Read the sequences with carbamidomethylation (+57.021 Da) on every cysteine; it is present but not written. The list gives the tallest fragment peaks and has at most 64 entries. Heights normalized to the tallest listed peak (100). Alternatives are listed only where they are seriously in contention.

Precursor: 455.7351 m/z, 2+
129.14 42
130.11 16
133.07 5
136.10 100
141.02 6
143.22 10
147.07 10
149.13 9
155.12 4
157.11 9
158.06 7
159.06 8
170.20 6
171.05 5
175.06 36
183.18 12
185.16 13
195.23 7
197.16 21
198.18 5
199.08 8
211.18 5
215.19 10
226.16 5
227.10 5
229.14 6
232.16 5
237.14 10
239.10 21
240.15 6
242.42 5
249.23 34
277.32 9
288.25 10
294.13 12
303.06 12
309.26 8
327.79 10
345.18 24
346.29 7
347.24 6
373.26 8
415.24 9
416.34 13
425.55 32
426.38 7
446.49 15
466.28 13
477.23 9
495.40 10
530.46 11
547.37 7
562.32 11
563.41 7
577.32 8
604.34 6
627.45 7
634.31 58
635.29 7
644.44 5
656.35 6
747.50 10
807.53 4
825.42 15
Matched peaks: 157.11 y1-H2O, 175.06 y1, 249.23 a2, 277.32 b2, 288.25 y2, 345.18 y3, 547.37 y5, 634.31 y6, 635.29 y6+i, 747.50 y7
Possible sequences: {"YLSSDGLR": 0.99}
Modifications: none; Matched intensity: 25%; Cleavages seen: 6 of 7; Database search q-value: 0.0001; Source protein: Aminoglycoside phosphotransferase (MSMEG_0270, A0QP47); Protein positions: 325-332; Measured neutral mass: 909.456 Da; Order not fixed by the main ion series: S4-D5

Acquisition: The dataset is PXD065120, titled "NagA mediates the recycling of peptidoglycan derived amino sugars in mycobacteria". Organism(s): Mycolicibacterium smegmatis. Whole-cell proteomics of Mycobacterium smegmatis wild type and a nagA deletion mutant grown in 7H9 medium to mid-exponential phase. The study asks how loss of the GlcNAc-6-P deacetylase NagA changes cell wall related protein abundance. Sample details: material: whole cells; medium: Middlebrook 7H9; time: mid-exponential phase (OD600 0.8); genotype: wild type. enzyme=trypsin. Source instrument: Orbitrap Fusion. Fragments were measured at unit resolution, so match them within 0.5 m/z.